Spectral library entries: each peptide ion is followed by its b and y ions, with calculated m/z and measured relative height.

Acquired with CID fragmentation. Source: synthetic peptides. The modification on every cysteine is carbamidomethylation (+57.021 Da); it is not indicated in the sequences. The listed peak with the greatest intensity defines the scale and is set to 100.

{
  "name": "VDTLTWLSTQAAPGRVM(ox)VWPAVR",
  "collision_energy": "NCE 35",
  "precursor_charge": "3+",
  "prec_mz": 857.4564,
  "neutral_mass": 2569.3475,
  "MZ": [642.356, 677.874, 871.462, 928.004, 1287.658, 713.393, 1021.044, 1071.568, 827.946, 777.422, 1216.621, 565.319, 973.529, 727.425, 799.420, 848.954, 1145.584, 593.829, 628.357, 716.361, 874.460, 1128.109, 1198.625, 442.277, 829.445, 916.477, 972.006, 1178.633],
  "y": [100, 20, 18, 18, 15, 12, 12, 10, 7, 5, 5, 4, 4, 3, 3, 3, 3, 2, 2, 2, 2, 2, 2, 1, 1, 1, 1, 1],
  "annotation": ["y11^2", "y12^2", "y16^2", "y17^2", "b12", "y13^2", "y18^2", "y19^2", "y15^2", "y14^2", "b11", "y9^2", "y8", "y6", "b15^2", "b16^2", "b10", "y10^2", "y5", "b6", "y7", "y20^2", "b22^2", "y4", "b7", "b8", "b18^2", "y21^2"]
}

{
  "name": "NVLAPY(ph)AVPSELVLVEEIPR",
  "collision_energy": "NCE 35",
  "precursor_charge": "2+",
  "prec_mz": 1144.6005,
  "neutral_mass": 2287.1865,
  "MZ": [945.984, 1380.773, 981.503, 908.428, 643.341, 1890.961, 855.493, 1038.045, 1645.860, 742.409, 1433.708, 1479.842, 1067.646, 954.562, 1550.879, 514.298, 809.359, 897.458, 1087.579, 1092.513, 1334.639, 1546.792, 1283.721, 1774.903],
  "y": [100, 55, 39, 17, 12, 12, 10, 10, 8, 6, 6, 5, 4, 3, 3, 2, 2, 2, 2, 2, 2, 2, 1, 1],
  "annotation": ["y16^2", "y12", "y17^2", "b8", "y5", "y16", "y7", "y18^2", "b15", "y6", "b13", "y13", "y9", "y8", "y14", "y4", "b7", "y15^2", "y19^2", "b10", "b12", "b14", "y11", "b16"]
}

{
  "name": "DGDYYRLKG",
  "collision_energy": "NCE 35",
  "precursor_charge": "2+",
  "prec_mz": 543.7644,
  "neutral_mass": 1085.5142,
  "MZ": [486.251, 400.227, 636.383, 883.394, 288.083, 799.446, 473.319, 457.740, 770.310, 506.248, 451.146, 173.056, 204.134, 914.473, 317.218, 614.209, 442.201],
  "y": [100, 44, 30, 20, 16, 16, 11, 10, 9, 6, 4, 3, 3, 3, 2, 2, 1],
  "annotation": ["y8^2", "y6^2", "y5", "b7", "b3", "y6", "y4", "y7^2", "b6", "b8^2", "b4", "b2", "y2", "y7", "y3", "b5", "b7^2"]
}

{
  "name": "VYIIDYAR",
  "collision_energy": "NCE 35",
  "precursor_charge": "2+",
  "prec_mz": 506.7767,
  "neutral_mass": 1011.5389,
  "MZ": [750.414, 263.139, 637.330, 489.307, 376.223, 524.246, 409.219, 457.243, 604.334, 913.478, 175.119, 246.156, 767.397, 838.435],
  "y": [100, 57, 57, 39, 38, 25, 14, 6, 6, 4, 2, 2, 2, 1],
  "annotation": ["y6", "b2", "y5", "b4", "b3", "y4", "y3", "y7^2", "b5", "y7", "y1", "y2", "b6", "b7"]
}

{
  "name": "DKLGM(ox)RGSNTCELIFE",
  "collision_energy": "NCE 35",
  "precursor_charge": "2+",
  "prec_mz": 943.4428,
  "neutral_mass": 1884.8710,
  "MZ": [796.382, 911.418, 869.916, 739.840, 885.929, 861.425, 683.298, 717.371, 765.340, 774.393, 618.777, 821.882, 975.468, 1236.546, 1365.589, 1478.673, 1076.515, 1529.672, 295.129, 1591.757, 357.213, 521.297, 561.270, 650.340, 663.311, 810.370, 1325.615, 1642.756],
  "y": [100, 79, 53, 50, 28, 16, 10, 8, 8, 7, 5, 4, 4, 4, 4, 4, 3, 3, 2, 2, 1, 1, 1, 1, 1, 1, 1, 1],
  "annotation": ["b14^2", "y7", "b15^2", "b13^2", "y15^2", "b8", "b12^2", "b6", "y13^2", "b7", "b11^2", "y14^2", "b9", "b11", "b12", "b13", "b10", "y13", "y2", "b14", "b3", "y4", "b5", "y5", "y11^2", "y6", "y11", "y14"]
}

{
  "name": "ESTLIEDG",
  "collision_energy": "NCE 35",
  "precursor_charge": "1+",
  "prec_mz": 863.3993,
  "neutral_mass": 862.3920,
  "MZ": [788.367, 544.298, 673.340, 431.214, 647.325, 433.193, 546.277, 734.357, 318.130],
  "y": [100, 97, 55, 24, 16, 13, 9, 5, 3],
  "annotation": ["b7", "b5", "b6", "b4", "y6", "y4", "y5", "y7", "b3"]
}

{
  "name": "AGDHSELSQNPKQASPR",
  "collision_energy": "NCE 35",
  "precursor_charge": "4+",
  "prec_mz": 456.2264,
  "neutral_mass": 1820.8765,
  "MZ": [584.287, 556.794, 565.280, 513.278, 613.336, 449.249, 355.659, 558.299, 392.227, 409.226, 597.226, 272.172, 371.532, 399.175, 430.241, 632.799, 710.310, 299.117, 359.204, 422.202, 526.938, 342.521, 381.152, 488.567, 517.578, 520.226, 696.829, 732.347, 343.701, 463.204, 481.251, 721.373, 215.624, 568.752, 797.342],
  "y": [100, 93, 34, 24, 19, 18, 16, 15, 14, 12, 12, 7, 7, 7, 7, 6, 6, 5, 5, 5, 5, 3, 3, 3, 3, 3, 3, 3, 2, 2, 2, 2, 1, 1, 1],
  "annotation": ["y16^3", "y10^2", "y15^3", "y9^2", "y11^2", "y8^2", "b7^2", "y5", "y7^2", "y11^3", "b6", "y2", "y10^3", "b8^2", "y4", "b12^2", "b7", "b6^2", "y3", "b12^3", "y14^3", "y9^3", "b4", "b14^3", "b15^3", "b10^2", "b13^2", "b14^2", "y6^2", "b9^2", "y13^3", "y13^2", "y4^2", "b11^2", "b8"]
}

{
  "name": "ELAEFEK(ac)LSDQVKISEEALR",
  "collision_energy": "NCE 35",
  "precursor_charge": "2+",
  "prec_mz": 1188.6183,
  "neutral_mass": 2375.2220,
  "MZ": [1374.722, 704.357, 1172.663, 945.536, 817.441, 1487.806, 967.515, 1287.690, 1067.555, 1672.879, 1044.605, 1657.912, 1032.036, 1002.514, 488.283, 889.430, 1431.700, 829.460, 893.981, 617.325, 1786.954, 1332.632, 359.240, 1204.573, 1888.954, 719.325, 1089.546, 1124.097, 687.865, 744.407, 1934.023, 590.282, 1101.562, 1559.795, 1759.911, 443.214, 644.349, 716.354, 836.943],
  "y": [100, 81, 73, 64, 49, 48, 45, 29, 26, 25, 22, 22, 19, 16, 15, 14, 13, 11, 9, 8, 8, 7, 5, 5, 5, 4, 4, 4, 3, 3, 3, 2, 2, 2, 2, 1, 1, 1, 1],
  "annotation": ["y12", "y6", "y10", "y8", "y7", "y13", "y16^2", "y11", "y18^2", "b14", "y9", "y14", "y17^2", "b8", "y4", "b7", "b12", "y14^2", "y15^2", "y5", "y15", "b11", "y3", "b10", "b16", "b6", "b9", "y19^2", "y12^2", "y13^2", "y16", "b5", "b19^2", "b13", "b15", "b4", "y11^2", "b12^2", "b14^2"]
}